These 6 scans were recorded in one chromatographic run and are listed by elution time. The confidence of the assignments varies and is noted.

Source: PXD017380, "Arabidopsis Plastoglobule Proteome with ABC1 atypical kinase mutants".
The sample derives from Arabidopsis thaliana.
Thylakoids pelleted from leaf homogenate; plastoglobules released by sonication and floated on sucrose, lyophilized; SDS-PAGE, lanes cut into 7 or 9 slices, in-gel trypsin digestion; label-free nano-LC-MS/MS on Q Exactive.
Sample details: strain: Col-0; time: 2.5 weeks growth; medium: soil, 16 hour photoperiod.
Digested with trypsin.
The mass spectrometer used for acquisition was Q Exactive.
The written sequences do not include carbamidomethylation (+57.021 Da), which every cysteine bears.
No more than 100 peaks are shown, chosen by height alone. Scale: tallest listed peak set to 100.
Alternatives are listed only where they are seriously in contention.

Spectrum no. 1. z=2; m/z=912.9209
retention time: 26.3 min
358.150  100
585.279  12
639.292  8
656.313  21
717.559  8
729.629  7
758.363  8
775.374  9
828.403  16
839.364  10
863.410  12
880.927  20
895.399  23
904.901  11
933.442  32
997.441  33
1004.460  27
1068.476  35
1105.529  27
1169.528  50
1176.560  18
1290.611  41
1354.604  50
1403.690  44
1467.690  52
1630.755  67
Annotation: 839.364 y6; 997.441 y8 +GT; 1068.476 y9 +A; 1169.528 y10 +T; 1354.604 y12 +NA; 1467.690 y13 +L; 1630.755 y14 +Y; 358.150 b3 +GHY; 585.279 b5 +LN; 656.313 b6 +A; 828.403 b8 +TA; 775.374 y6-CH4SO; 933.442 y8-CH4SO; 1105.529 y10-CH4SO; 1176.560 y11-CH4SO; 1290.611 y12-CH4SO; 1403.690 y13-CH4SO; 639.292 b6-NH3; 880.927 p-CH4SO^2
First choice: GHYLNATAGTCE(+14.02)EM(+15.99)IK
Confidence: less likely
Other candidates: GHYLNATAGTCE(+14.02)EM(+15.99)LK [less likely]; GHYLNATAGTCEE(+14.02)M(+15.99)IK [less likely]

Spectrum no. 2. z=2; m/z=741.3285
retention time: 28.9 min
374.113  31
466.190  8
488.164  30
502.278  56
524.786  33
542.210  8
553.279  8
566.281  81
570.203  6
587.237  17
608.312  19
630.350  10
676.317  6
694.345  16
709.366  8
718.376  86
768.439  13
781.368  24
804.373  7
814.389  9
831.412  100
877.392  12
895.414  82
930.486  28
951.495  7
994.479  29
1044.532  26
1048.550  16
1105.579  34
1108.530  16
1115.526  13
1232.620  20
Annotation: none
First choice: unknown

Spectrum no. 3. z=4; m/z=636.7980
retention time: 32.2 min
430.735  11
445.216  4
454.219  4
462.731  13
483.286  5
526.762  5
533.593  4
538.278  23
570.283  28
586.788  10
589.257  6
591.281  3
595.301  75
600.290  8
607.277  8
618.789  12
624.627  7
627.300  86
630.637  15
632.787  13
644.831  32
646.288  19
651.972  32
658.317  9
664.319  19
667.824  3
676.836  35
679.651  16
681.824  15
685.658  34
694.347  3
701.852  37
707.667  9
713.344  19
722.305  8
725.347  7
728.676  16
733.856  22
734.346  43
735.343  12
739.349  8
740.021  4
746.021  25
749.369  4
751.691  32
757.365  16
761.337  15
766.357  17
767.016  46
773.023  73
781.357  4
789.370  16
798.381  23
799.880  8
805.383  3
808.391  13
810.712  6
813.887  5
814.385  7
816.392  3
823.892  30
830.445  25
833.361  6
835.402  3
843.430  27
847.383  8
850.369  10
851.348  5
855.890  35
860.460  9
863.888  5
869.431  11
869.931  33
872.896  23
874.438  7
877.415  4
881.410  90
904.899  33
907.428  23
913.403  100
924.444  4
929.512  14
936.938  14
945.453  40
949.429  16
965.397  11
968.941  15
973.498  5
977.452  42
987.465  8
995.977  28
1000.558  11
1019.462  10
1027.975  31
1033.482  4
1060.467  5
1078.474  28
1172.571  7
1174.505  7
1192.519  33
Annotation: 924.444 y6; 462.731 y6^2; 526.762 y7^2 +Q; 570.283 y8^2 +S; 627.300 y9^2 +N; 676.836 y10^2 +V; 733.856 y11^2 +N; 798.381 y12^2 +E; 855.890 y13^2 +D; 913.403 y14^2 +D; 977.452 y15^2 +K; 651.972 y15^3; 1027.975 y16^2 +T; 685.658 y16^3; 773.023 y18^3 +DF; 810.712 y19^3 +L; 591.281 b6; 949.429 b9 +KDD; 1078.474 b10 +E; 1192.519 b11 +N; 646.288 b12^2 +V; 860.460 y6-CH4SO; 907.428 y6-NH3; 430.735 y6-CH4SO^2; 454.219 y6-NH3^2; 538.278 y8-CH4SO^2; 595.301 y9-CH4SO^2; 618.789 y9-NH3^2; 644.831 y10-CH4SO^2; 667.824 y10-H2O^2; 701.852 y11-CH4SO^2; 725.347 y11-NH3^2; 789.370 y12-H2O^2; 823.892 y13-CH4SO^2; 847.383 y13-NH3^2; 881.410 y14-CH4SO^2; 904.899 y14-NH3^2; 945.453 y15-CH4SO^2; 968.941 y15-NH3^2; 995.977 y16-CH4SO^2; 1019.462 y16-NH3^2; 816.392 b8-H2O; 1060.467 b10-H2O; 1174.505 b11-H2O
First choice: GGLDFTKDDENVNSQPFM(+15.99)RW(+15.99)R
Confidence: about even
Other candidates: GGLDFTKDDENVNSQP(+15.99)FM(+15.99)RWR [less likely]; GGLDFTKDDENVNSQP(+15.99)FMRW(+15.99)R [less likely]

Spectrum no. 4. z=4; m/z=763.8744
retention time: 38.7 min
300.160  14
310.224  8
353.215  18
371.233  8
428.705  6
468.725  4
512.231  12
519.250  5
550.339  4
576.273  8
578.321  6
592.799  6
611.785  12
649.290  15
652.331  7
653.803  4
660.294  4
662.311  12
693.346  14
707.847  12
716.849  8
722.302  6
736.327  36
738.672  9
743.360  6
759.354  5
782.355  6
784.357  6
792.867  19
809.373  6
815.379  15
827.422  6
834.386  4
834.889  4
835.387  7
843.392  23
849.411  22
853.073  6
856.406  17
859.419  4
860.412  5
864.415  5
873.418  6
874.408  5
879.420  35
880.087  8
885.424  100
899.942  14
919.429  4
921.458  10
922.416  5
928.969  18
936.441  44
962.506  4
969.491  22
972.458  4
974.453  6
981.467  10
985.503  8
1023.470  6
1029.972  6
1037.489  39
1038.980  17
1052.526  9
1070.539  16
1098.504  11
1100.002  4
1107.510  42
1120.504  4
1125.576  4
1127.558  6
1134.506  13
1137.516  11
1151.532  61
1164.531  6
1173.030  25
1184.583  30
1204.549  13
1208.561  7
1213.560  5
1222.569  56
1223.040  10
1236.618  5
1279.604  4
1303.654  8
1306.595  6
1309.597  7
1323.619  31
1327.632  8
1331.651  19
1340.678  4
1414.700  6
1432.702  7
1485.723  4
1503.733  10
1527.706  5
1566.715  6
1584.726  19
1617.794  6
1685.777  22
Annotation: 512.231 y3 +YCR(+14.02); 649.290 y4 +H; 736.327 y5 +S; 849.411 y6 +L; 936.441 y7 +S; 468.725 y7^2; 1037.489 y8 +T; 519.250 y8^2; 1151.532 y9 +N; 576.273 y9^2; 1222.569 y10 +A; 611.785 y10^2; 1323.619 y11 +T; 662.311 y11^2; 1527.706 y13 +GF; 1584.726 y14 +G; 792.867 y14^2; 1685.777 y15 +T; 843.392 y15^2; 899.942 y16^2 +L; 981.467 y17^2 +Y; 1038.980 y18^2 +D; 1107.510 y19^2 +H; 738.672 y19^3; 1173.030 y20^2 +M; 782.355 y20^3; 815.379 y21^3 +V; 853.073 y22^3 +I; 1327.632 y23^2 +P; 885.424 y23^3; 300.160 b3 +ELG; 1134.506 y9-NH3; 1204.549 y10-H2O; 1306.595 y11-NH3; 653.803 y11-NH3^2; 1566.715 y14-H2O; 784.357 y14-NH3^2; 834.386 y15-H2O^2; 972.458 y17-H2O^2; 1029.972 y18-H2O^2; 1098.504 y19-H2O^2; 1213.560 y21-H2O^2; 1236.618 b11-H2O; 693.346 int PIVMHD; 834.889 y15-H2O^2 iso1; 835.387 y15-H2O^2 iso2
First choice: ELGVPIVMHDYLTGGFTANTSLSHYCR(+14.02)
Confidence: highly likely

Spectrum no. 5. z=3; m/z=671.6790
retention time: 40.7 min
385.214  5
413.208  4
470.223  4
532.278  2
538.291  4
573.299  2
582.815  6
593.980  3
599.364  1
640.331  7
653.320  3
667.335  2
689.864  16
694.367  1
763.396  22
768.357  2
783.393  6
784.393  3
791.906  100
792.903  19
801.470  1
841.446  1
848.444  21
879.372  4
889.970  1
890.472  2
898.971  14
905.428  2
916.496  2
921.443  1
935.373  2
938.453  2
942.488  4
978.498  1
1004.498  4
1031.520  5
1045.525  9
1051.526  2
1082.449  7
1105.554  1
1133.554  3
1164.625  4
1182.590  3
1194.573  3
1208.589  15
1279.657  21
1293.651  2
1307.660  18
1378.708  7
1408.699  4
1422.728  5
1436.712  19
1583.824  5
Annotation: 538.291 y4; 653.320 y5 +D; 938.453 y7 +R(+14.02)D; 1051.526 y8 +L; 1164.625 y9 +L; 582.815 y9^2; 1279.657 y10 +D; 640.331 y10^2; 1378.708 y11 +V; 689.864 y11^2; 763.396 y12^2 +F; 791.906 y13^2 +G; 848.444 y14^2 +L; 898.971 y15^2 +T; 942.488 y16^2 +S; 921.443 y7-NH3; 783.393 y13-NH3^2; 889.970 y15-H2O^2; 890.472 y15-NH3^2; 413.208 b4-H2O; 470.223 b5-H2O
First choice: ESTLGFVDLLR(+14.02)DDYVEK
Confidence: about even
Other candidates: ESTLGFVDLLRDD(+14.02)YVEK [less likely]; ESTLGFVDLLRD(+14.02)DYVEK [less likely]; ESTLGFVDLLRDDYVE(+14.02)K [less likely]

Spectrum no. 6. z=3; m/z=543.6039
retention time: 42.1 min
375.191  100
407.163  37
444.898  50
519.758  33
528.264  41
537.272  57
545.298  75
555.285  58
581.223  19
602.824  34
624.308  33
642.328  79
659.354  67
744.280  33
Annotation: 375.191 y3 +AER; 545.298 y5 +GI; 659.354 y6 +N; 519.758 y9^2 +E(+23.96)LL; 555.285 y10^2 +A; 407.163 b3 +YDQ; 744.280 b6 +IAE(+23.96); 642.328 y6-NH3; 602.824 y11-H2O^2
First choice: YDQIAELLNGIAER, carrying an aluminium ion in place of three protons (+23.958 Da) at an undetermined site
Confidence: highly likely